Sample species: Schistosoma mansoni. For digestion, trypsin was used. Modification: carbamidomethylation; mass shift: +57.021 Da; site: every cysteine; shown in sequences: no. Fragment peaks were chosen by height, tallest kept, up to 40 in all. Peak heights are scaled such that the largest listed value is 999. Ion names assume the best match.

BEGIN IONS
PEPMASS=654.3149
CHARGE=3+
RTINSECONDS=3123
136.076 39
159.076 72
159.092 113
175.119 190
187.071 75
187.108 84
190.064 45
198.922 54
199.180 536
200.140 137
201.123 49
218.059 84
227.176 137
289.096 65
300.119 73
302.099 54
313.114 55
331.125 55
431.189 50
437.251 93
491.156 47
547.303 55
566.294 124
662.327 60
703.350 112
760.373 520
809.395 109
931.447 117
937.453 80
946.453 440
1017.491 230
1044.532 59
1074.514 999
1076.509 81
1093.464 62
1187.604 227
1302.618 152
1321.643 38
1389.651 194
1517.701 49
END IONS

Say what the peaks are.
175.12: y1, 437.25: y3, 566.29: y4, 703.35: y5, 760.37: y6, 946.45: y7, 1017.49: y8, 1074.51: y9, 1187.60: y10, 1302.62: y11, 1389.65: y12, 1517.70: y13, 227.18: b2, 199.18: a2, 190.06: internal GC-CO, 218.06: internal GC, 289.10: internal CQ, 313.11: internal QSD-H2O, 331.13: internal QSD, 491.16: internal CQSD, 136.08: Imm-Y, 159.09: Imm-W

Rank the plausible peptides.
  LLGCQSDIGAWGHEYVR (confidence 99%)